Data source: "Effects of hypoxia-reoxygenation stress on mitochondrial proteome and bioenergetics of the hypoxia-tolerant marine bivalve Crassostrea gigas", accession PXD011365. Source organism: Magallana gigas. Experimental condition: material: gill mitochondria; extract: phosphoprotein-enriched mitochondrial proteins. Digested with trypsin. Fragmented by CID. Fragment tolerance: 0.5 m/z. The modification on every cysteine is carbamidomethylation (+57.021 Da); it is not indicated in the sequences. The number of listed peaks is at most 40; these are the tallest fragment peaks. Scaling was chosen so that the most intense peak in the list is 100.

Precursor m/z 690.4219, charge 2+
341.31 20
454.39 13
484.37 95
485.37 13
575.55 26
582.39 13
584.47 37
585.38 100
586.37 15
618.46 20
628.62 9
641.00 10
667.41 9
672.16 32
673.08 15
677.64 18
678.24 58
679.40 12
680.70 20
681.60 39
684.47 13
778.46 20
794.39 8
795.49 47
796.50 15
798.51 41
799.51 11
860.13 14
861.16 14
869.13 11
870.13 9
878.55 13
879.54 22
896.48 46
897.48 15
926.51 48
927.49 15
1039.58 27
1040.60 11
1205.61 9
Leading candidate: VLQIQNVTPVLR
P(correct): 99%
Error: -0.3 ppm
Bond coverage: 9 of 11
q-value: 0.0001
Precursor neutral mass: 1378.829 Da
Identified fragments: b3 (341.31), b4 (454.39), y4 (484.37), y4 isotope (485.37), y10-H2O 2+ (575.55), b5 (582.39), y10 2+ (584.47), y5 (585.38), y5 isotope (586.37), y11 2+ (641.00), y6-NH3 (667.41), prec-H2O 2+ (681.60), y6 (684.47), b7-NH3 (778.46), b7 (795.49), b7 isotope (796.50), y7 (798.51), y7 isotope (799.51), b8-H2O (878.55), b8-NH3 (879.54), b8 (896.48), b8 isotope (897.48), y8 (926.51), y8 isotope (927.49), y9 (1039.58), y9 isotope (1040.60), b11 (1205.61)